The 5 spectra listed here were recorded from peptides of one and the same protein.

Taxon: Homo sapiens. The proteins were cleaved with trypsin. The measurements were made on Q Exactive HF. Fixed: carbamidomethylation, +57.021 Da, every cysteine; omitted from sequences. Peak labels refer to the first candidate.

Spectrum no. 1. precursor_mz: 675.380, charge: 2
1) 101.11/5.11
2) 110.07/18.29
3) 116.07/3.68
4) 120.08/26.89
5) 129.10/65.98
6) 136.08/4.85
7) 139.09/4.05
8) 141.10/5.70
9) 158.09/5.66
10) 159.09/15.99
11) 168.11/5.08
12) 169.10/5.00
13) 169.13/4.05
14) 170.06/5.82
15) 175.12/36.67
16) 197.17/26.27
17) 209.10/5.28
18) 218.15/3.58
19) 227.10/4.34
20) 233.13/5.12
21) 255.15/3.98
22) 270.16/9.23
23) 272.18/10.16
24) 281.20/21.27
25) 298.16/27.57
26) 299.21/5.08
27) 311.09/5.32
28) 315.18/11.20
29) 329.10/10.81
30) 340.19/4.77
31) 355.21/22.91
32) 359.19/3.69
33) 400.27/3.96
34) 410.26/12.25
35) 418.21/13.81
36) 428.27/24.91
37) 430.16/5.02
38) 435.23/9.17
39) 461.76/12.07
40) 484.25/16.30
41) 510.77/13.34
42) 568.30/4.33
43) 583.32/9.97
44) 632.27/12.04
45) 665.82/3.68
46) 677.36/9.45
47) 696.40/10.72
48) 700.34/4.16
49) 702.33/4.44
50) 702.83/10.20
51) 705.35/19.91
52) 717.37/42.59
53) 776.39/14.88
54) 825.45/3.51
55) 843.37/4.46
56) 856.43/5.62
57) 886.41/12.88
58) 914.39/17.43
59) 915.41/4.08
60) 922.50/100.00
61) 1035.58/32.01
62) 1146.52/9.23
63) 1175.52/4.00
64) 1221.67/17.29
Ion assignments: 218.15 [y2+ +AK]; 355.21 [y3+ +H]; 484.25 [y4+ +E]; 583.32 [y5+ +V]; 696.40 [y6+ +L]; 825.45 [y7+ +E]; 922.50 [y8+ +P]; 461.76 [y8++]; 1035.58 [y9+ +L]; 1221.67 [y10+ +W]; 315.18 [b2+ +KW]; 428.27 [b3+ +L]; 129.10 [y1-H2O+]; 340.19 [y6-NH3++]; 298.16 [b2-NH3+]; 410.26 [b3-H2O+]; 101.11 [a1+]; 400.27 [a3+]; 209.10 [internal HA]; 227.10 [internal PE]; 110.07 [imm(H)]; 159.09 [imm(W)]
ID: KWLPELVEHAK, 0.99

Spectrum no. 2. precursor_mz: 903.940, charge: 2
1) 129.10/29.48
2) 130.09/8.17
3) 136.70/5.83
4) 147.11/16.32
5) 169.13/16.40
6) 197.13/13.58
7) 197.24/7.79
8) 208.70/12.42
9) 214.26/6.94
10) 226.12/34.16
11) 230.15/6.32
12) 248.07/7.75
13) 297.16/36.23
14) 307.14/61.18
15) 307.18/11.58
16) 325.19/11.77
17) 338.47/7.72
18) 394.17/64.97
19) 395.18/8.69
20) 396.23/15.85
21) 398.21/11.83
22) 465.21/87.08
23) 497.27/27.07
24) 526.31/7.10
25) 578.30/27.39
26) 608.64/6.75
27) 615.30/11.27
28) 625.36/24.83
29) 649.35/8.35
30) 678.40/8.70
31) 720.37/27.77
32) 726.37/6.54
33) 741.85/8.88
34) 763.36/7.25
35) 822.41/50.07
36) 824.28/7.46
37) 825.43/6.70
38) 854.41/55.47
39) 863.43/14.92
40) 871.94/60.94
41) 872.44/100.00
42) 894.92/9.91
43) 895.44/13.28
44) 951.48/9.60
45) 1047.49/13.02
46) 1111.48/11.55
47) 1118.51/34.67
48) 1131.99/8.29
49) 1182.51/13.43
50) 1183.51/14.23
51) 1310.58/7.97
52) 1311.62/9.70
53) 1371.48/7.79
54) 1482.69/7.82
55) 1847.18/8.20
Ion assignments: 147.11 [y1+ +K]; 307.14 [y2+ +C]; 394.17 [y3+ +S]; 465.21 [y4+ +A]; 578.30 [y5+ +I]; 720.37 [y7+ +AA]; 1111.48 [y10+ +EM[+15.9949]D]; 1182.51 [y11+ +A]; 1482.69 [y14+ +ATK]; 741.85 [y14++]; 854.41 [y16++ +PQ]; 197.13 [b2+ +VP]; 325.19 [b3+ +Q]; 396.23 [b4+ +A]; 497.27 [b5+ +T]; 625.36 [b6+ +K]; 615.30 [b12++]; 129.10 [y1-H2O+]; 130.09 [y1-NH3+]; 1118.51 [y11-CH4SO+]; 822.41 [y16-CH4SO++]; 307.18 [b3-H2O+]; 678.40 [b7-H2O+]; 169.13 [a2+]; 871.94 [p-CH4SO++]; 226.12 [internal PQ]; 230.15 [internal TK]; 248.07 [internal SC]; 297.16 [internal PQA]; 398.21 [internal PQAT]; 872.44 [p-CH4SO++ isotope]; 1183.51 [y11+ isotope]
ID: VPQATKAEM[+15.9949]DAAIASCK, 0.99

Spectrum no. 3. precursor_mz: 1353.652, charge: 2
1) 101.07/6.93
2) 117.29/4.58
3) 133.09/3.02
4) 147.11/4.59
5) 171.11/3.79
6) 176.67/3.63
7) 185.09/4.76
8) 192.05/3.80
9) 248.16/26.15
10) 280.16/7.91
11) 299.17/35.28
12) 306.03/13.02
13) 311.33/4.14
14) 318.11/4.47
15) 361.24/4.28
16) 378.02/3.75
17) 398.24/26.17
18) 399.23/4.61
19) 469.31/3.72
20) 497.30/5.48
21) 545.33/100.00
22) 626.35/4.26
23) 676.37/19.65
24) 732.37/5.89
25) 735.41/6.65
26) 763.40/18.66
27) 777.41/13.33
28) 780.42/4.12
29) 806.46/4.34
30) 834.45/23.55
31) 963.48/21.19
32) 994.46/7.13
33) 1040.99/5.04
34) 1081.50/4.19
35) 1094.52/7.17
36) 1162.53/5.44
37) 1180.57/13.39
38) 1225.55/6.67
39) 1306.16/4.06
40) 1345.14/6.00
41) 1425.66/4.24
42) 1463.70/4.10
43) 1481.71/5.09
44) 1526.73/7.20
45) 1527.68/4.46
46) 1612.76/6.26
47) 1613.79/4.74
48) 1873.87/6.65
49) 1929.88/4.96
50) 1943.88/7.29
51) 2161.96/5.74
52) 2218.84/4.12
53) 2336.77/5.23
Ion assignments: 147.11 [y1+ +K]; 248.16 [y2+ +T]; 361.24 [y3+ +I]; 545.33 [y5+ +PS]; 676.37 [y6+ +M]; 777.41 [y7+ +T]; 963.48 [y9+ +GE]; 1094.52 [y10+ +M]; 1225.55 [y11+ +M]; 1425.66 [y13+ +SL]; 1526.73 [y14+ +T]; 1943.88 [y18+]; 1040.99 [y19++ +H]; 171.11 [b2+ +GL]; 299.17 [b3+ +Q]; 398.24 [b4+ +V]; 497.30 [b5+ +V]; 626.35 [b6+ +E]; 763.40 [b7+ +H]; 834.45 [b8+ +A]; 994.46 [b9+ +C]; 1081.50 [b10+ +S]; 1180.57 [b11+ +V]; 1481.71 [b14+ +TSL]; 1612.76 [b15+ +M]; 1929.88 [b18+ +MGE]; 2161.96 [b20+ +TM]; 1463.70 [b14-H2O+]; 732.37 [b14-H2O++]; 469.31 [a5+]; 735.41 [a7+]; 1345.14 [p-NH3++]; 185.09 [internal PS]; 318.11 [internal MGE]; 101.07 [imm(Q)]
ID: GLQVVEHACSVTSLMMGETMPSITK, 0.99

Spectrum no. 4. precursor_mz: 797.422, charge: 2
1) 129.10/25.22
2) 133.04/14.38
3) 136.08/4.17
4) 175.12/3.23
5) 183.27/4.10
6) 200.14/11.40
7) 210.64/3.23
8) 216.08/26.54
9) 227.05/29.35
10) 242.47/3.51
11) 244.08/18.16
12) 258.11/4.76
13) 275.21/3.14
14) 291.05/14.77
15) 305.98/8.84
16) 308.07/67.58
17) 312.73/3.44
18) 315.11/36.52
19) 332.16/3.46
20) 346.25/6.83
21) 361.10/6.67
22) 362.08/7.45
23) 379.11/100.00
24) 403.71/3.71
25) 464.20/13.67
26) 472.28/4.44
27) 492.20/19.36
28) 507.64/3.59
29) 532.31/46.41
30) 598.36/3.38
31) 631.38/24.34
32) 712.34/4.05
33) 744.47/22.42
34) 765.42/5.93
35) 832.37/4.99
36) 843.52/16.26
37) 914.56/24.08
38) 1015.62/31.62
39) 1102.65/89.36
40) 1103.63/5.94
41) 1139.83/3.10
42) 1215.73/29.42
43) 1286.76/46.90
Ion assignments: 275.21 [y2+ +KK]; 346.25 [y3+ +A]; 532.31 [y5+ +GE]; 631.38 [y6+ +V]; 744.47 [y7+ +L]; 843.52 [y8+ +V]; 914.56 [y9+ +A]; 1015.62 [y10+ +T]; 1102.65 [y11+ +S]; 1215.73 [y12+ +L]; 1286.76 [y13+ +A]; 308.07 [b2+ +CM[+15.9949]]; 379.11 [b3+ +A]; 492.20 [b4+ +L]; 129.10 [y1-H2O+]; 244.08 [b2-CH4SO+]; 315.11 [b3-CH4SO+]; 361.10 [b3-H2O+]; 832.37 [b8-H2O+]; 133.04 [a1+]; 464.20 [a4+]; 765.42 [p-CH4SO++]; 200.14 [internal AK]; 258.11 [internal GEA]; 332.16 [internal M[+15.9949]AL]
ID: CM[+15.9949]ALSTAVLVGEAKK, 0.99

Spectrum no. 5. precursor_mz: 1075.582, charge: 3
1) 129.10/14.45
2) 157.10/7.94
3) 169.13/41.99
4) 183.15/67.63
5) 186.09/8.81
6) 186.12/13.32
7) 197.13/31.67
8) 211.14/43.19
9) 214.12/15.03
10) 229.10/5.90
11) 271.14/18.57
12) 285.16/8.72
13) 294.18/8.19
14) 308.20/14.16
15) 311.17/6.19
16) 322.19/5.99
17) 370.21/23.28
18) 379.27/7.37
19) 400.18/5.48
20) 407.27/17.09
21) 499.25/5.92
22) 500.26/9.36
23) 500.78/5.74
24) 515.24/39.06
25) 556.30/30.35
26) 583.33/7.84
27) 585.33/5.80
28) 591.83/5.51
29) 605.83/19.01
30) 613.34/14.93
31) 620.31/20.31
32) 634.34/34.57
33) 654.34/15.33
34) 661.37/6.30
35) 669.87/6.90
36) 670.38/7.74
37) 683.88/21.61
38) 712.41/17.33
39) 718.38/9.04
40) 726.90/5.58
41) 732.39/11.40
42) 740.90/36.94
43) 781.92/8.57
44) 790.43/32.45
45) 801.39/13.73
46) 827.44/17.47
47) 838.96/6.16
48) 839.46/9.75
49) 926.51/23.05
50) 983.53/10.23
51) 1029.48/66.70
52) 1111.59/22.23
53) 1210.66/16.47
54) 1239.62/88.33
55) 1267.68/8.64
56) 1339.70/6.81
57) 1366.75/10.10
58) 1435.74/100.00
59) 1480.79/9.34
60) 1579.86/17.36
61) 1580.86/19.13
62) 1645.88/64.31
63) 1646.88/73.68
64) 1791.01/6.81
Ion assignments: 801.39 [y7+]; 1029.48 [y9+ +PM]; 515.24 [y9++]; 1239.62 [y11+ +PL]; 620.31 [y11++]; 1435.74 [y13+ +PV]; 718.38 [y13++]; 1645.88 [y15+ +PI]; 500.26 [b4+]; 613.34 [b5+ +L]; 712.41 [b6+ +V]; 827.44 [b7+ +D]; 926.51 [b8+ +V]; 983.53 [b9+ +G]; 1111.59 [b10+ +Q]; 556.30 [b10++]; 1210.66 [b11+ +V]; 605.83 [b11++]; 1267.68 [b12+ +G]; 634.34 [b12++]; 1366.75 [b13+ +V]; 683.88 [b13++]; 1480.79 [b14+ +N]; 740.90 [b14++]; 1579.86 [b15+ +V]; 790.43 [b15++]; 838.96 [b16++ +P]; 781.92 [b15-NH3++]; 129.10 [internal VG-CO]; 157.10 [internal VG]; 169.13 [internal VP-CO]; 183.15 [internal PI-CO]; 186.09 [internal GQ]; 186.12 [internal VN-CO]; 197.13 [internal VP]; 211.14 [internal PI]; 214.12 [internal VN]; 229.10 [internal PM]; 271.14 [internal GVN]; 285.16 [internal VGQ]; 294.18 [internal PVP]; 308.20 [internal PIP]; 311.17 [internal NVP]; 322.19 [internal AHL]; 370.21 [internal VGVN]; 407.27 [internal VPIP]; 839.46 [b16++ isotope]; 1580.86 [b15+ isotope]; 1646.88 [y15+ isotope]
ID: KYAHLVDVGQVGVNVPIPVPLPMFSFTGSR, 0.99

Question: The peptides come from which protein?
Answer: Methylmalonate-semialdehyde/malonate-semialdehyde dehydrogenase [acylating], mitochondrial (ALDH6A1, Q02252).

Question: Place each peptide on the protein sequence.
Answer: VPQATKAEMDAAIASCK (71-87), GLQVVEHACSVTSLMMGETMPSITK (141-165), CMALSTAVLVGEAKK (317-331), KWLPELVEHAK (331-341), KYAHLVDVGQVGVNVPIPVPLPMFSFTGSR (459-488).

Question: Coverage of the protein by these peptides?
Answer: Of the 535 residues in the protein, the peptides cover 97, or 18%.